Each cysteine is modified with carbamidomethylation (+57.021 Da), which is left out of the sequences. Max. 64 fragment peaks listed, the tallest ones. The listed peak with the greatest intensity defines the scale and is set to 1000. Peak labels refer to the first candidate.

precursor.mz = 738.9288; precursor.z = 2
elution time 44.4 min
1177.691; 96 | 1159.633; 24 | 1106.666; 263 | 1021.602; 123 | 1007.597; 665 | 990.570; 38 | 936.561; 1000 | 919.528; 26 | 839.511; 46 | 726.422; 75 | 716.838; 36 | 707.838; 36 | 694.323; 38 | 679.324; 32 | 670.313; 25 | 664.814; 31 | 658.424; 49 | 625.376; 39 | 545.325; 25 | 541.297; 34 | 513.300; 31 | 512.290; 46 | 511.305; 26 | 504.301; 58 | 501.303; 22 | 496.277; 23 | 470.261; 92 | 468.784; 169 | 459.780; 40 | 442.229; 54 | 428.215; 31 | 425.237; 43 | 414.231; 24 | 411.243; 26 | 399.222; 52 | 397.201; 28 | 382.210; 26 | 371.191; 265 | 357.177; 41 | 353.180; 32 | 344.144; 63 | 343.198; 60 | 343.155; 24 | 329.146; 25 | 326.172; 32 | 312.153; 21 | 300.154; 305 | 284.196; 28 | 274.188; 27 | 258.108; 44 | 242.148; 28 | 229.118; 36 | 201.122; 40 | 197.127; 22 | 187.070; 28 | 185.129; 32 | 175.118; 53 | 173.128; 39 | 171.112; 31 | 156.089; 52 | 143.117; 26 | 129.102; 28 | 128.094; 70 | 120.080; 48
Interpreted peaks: y1+ 175.118, y2+ 274.188, y3+ 411.243, y4+ 512.290, y5+ 625.376, y6+ 726.422, y7+ 839.511, y8+ 936.561, y8++ 468.784, y9+ 1007.597, y9++ 504.301, y10+ 1106.666, y11+ 1177.691, b2+ 187.070, b3+ 300.154, b4+ 371.191, b5+ 470.261, b6+ 541.297, y8-NH3+ 919.528, y8-H2O++ 459.780, y9-NH3+ 990.570, y10-NH3++ 545.325, b4-H2O+ 353.180, a4+ 343.198, a6+ 513.300, internal AV-CO 143.117, internal AV 171.112, internal LA 185.129, internal DL-CO 201.122, internal DL 229.118, internal AVA 242.148, internal LAV 284.196, internal DLAV 399.222
Peptide: ADLAVAPLTITHVR [high]
Mods: none | Monoisotopic mass: 1475.8460 Da | Error: -2.0 ppm | Explained intensity: 76% | Backbone bonds with an ion: 12 of 13 | Residues the ladder does not order: A1-D2

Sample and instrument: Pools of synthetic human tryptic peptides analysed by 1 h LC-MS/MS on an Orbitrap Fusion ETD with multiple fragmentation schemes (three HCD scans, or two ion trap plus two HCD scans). Sample conditions: run type: standard. MS2 fragmentation method: HCD. The peptides are synthetic standards.